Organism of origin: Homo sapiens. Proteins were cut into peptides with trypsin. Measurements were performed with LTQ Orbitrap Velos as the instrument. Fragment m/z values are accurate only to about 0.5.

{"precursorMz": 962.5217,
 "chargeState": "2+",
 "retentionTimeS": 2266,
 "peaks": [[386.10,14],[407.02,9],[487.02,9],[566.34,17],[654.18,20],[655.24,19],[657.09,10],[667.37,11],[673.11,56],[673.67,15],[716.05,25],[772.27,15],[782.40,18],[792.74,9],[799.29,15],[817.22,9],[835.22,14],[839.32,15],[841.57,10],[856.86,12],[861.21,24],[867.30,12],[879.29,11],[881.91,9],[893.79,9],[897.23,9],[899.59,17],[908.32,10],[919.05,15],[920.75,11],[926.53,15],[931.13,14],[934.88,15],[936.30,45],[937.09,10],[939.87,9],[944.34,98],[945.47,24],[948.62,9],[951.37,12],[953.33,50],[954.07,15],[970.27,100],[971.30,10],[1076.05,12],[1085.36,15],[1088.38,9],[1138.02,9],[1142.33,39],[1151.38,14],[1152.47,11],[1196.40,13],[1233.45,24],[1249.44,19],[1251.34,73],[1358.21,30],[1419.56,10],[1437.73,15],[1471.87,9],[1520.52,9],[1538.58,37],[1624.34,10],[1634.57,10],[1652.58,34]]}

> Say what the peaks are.
m/z 386.10: y(3) +NPR
m/z 487.02: y(4) +T
m/z 673.11: y(6) +GE
m/z 772.27: y(7) +V
m/z 970.27: y(9) +PT
m/z 1085.36: y(10) +D
m/z 1142.33: y(11) +G
m/z 1358.21: y(13) +TD
m/z 792.74: y(15)^2+ +LL
m/z 566.34: b(5)
m/z 667.37: b(6) +T
m/z 782.40: b(7) +D
m/z 839.32: b(8) +G
m/z 1251.34: b(12)
m/z 1437.73: b(14) +GE
m/z 1538.58: b(15) +T
m/z 1652.58: b(16) +N
m/z 936.30: b(9)-H2O
m/z 1233.45: b(12)-H2O
m/z 1419.56: b(14)-H2O
m/z 1520.52: b(15)-H2O
m/z 1634.57: b(16)-H2O
m/z 953.33: precursor-H2O^2+
m/z 971.30: y(9) iso1

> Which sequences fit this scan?
1. LIILLTDGDPTVGETNPR | 99%

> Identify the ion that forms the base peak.
Identity of m/z 970.27: y(9) - the last 9 residues (PTVGETNPR), charge 1+.